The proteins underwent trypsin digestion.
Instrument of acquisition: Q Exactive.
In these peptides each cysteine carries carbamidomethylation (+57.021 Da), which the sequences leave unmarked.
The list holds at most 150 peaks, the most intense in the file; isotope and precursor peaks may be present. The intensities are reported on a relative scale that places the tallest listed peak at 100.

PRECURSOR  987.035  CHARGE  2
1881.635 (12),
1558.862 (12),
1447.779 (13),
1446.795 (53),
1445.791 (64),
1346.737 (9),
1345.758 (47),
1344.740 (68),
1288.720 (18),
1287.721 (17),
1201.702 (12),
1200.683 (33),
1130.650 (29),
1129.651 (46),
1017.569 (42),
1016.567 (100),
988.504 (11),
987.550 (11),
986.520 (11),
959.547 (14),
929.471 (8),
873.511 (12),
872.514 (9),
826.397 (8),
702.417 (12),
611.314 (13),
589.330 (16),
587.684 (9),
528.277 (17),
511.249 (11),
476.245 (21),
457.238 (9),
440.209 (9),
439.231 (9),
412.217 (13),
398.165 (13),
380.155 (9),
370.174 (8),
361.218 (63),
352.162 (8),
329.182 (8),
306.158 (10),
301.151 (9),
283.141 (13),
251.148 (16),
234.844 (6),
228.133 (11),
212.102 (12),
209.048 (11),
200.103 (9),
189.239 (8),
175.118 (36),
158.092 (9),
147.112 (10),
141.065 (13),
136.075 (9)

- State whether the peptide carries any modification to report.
  No.

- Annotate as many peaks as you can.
  175.118 (y(1)) | 361.218 (y(3)) | 476.245 (y(4)) | 589.330 (y(5)) | 702.417 (y(6)) | 872.514 (y(8)) | 959.547 (y(9)) | 1016.567 (y(10)) | 1129.651 (y(11)) | 1200.683 (y(12)) | 1287.721 (y(13)) | 1344.740 (y(14)) | 1445.791 (y(15)) | 1558.862 (y(16)) | 200.103 (b(3)) | 301.151 (b(4)) | 528.277 (b(6)) | 158.092 (y(1)-NH3) | 283.141 (b(4)-H2O) | 398.165 (b(5)-NH3) | 511.249 (b(6)-NH3) | 611.314 (b(7)-H2O) | 826.397 (b(10)-H2O) | 228.133 (internal-NL) | 329.182 (internal-TNL) | 1017.569 (y(10) iso1) | 1130.650 (y(11) iso1) | 1288.720 (y(13) iso1) | 1446.795 (y(15) iso1)

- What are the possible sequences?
  AAGTNLTGSAIGSGLILDVSR
Probability: 0.99

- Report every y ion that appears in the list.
  y1, y3, y4, y5, y6, y8, y9, y10, y11, y12, y13, y14, y15 and y16.

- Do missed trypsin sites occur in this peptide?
  No, none.

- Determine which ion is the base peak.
  The ion at m/z 1016.567 is y(10), corresponding to the last 10 residues (GSGLILDVSR), charge 1+.